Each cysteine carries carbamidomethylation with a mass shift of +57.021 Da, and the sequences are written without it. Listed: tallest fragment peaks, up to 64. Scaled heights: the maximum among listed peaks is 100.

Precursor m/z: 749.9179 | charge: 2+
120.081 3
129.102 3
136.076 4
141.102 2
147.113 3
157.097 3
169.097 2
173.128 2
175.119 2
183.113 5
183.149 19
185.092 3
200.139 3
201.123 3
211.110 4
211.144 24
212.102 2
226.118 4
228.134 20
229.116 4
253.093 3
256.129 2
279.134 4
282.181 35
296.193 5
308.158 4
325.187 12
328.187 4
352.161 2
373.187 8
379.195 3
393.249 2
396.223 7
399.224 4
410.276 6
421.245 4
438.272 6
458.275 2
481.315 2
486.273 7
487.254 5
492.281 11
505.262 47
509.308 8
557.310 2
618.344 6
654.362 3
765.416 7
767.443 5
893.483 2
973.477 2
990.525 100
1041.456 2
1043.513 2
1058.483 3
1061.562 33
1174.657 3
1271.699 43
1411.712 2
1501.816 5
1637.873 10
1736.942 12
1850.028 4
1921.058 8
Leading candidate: LNPLAPQFIPSSSK 99%
Calculated mass: 1497.8191 Da
Mass error: +1.4 ppm
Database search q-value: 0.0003
Residues the ladder does not order: L1-N2, P6-Q7, P10-S13
Peak annotations:
120.081 3 Imm-F
129.102 3 y1-H2O
136.076 4 ?
141.102 2 int(AP-CO)
147.113 3 y1
157.097 3 int(PS-CO)
169.097 2 int(AP)
173.128 2 ?
175.119 2 ?
183.113 5 ?
183.149 19 int(PL-CO)
185.092 3 int(PS)
200.139 3 a2
201.123 3 ?
211.110 4 b2-NH3
211.144 24 int(PL)
212.102 2 int(NP)
226.118 4 int(PQ)
228.134 20 b2
229.116 4 ?
253.093 3 ?
256.129 2 ?
279.134 4 ?
282.181 35 int(PLA)
296.193 5 ?
308.158 4 b3-NH3
325.187 12 b3
328.187 4 ?
352.161 2 ?
373.187 8 int(PQF)
379.195 3 ?
393.249 2 ?
396.223 7 int(NPLA)
399.224 4 ?
410.276 6 a4
421.245 4 b4-NH3
438.272 6 b4
458.275 2 ?
481.315 2 a5
486.273 7 int(PQFI)
487.254 5 y5-H2O
492.281 11 b5-NH3
505.262 47 y5
509.308 8 b5
557.310 2 ?
618.344 6 y6
654.362 3 int(PLAPQF)
765.416 7 y7
767.443 5 ?
893.483 2 ?
973.477 2 ?
990.525 100 y9
1041.456 2 ?
1043.513 2 ?
1058.483 3 ?
1061.562 33 y10
1174.657 3 y11
1271.699 43 y12
1411.712 2 ?
1501.816 5 ?
1637.873 10 ?
1736.942 12 ?
1850.028 4 ?
1921.058 8 ?

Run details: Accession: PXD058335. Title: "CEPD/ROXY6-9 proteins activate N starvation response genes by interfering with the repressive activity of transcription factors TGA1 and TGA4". This one is from Arabidopsis thaliana. Sample details: strain: Col-0; material: root; treatment: biotin 150 µM, 1 h; extract: streptavidin pull-down of biotinylated proteins. The protease used was trypsin. Run on Q Exactive HF. Fragments with a clear isotope pattern were recalculated as singly charged ions.